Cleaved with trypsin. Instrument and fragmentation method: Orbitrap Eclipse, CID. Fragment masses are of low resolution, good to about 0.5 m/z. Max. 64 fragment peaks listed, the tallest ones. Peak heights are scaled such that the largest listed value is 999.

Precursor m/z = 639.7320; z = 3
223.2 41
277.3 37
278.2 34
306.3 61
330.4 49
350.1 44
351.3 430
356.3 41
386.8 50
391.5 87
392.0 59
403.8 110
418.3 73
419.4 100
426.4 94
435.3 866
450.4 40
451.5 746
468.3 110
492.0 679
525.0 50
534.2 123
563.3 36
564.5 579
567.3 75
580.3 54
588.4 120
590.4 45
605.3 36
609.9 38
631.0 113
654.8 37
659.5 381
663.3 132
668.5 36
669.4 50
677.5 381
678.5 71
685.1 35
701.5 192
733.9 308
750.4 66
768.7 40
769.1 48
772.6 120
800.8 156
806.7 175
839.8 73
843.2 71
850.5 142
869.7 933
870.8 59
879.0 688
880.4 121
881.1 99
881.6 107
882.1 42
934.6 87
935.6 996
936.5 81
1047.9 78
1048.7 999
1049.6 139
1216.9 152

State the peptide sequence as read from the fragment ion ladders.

The precursor at m/z 639.7320 with charge 3+ has a neutral mass of 1916.174 Da.

y series | from C-terminus | start H2O + H+ (19.018):
y1 451.5: +432.5 = K(+304.21)
y2 564.5: +113.0 = L/I
y3 701.5: +137.0 = H
y4 772.6: +71.1 = A
y5 869.7: +97.1 = P
Gap between the last y ion and the whole peptide (MH+): 1047.5 = a gap, left open

b ions read from the N-terminal end; the starting point is a proton (1.007):
b1 418.3: +417.3 = L/I with the terminal +304.21
b3 588.4: +170.1 = a gap that could be A + V, or G + L/I
b4 659.5: +71.1 = A
b5 806.7: +147.2 = F
b6 935.6: +128.9 = E
b7 1048.7: +113.1 = L/I
b9 1216.9: +168.2 = a gap that could be A + P
How far from the last b ion to MH+ minus water? 682.3 = a gap, left open

Sequence with mass gaps: (+304.21)-L{170.1}AFELPAHLK(+304.21). Mass does not tell L from I, so L stands for either.

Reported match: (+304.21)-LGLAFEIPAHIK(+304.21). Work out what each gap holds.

Gap 170.1 -> GL (170.106)
Total: 1916.174 Da calculated, 1916.174 Da from the precursor.

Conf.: 0.99
Ion assignments: 351.3: y3 2+; 418.3: b1; 435.3: y5 2+; 451.5: y1; 468.3: b6 2+; 492.0: y6 2+; 525.0: b7 2+; 564.5: y2; 588.4: b3; 659.5: b4; 668.5: b10-H2O 2+; 677.5: b10 2+; 701.5: y3; 733.9: b11 2+; 750.4: y11 2+; 772.6: y4; 806.7: b5; 869.7: y5; 870.8: y5 iso1; 935.6: b6; 936.5: b6 iso1; 1048.7: b7; 1049.6: b7 iso1; 1216.9: b9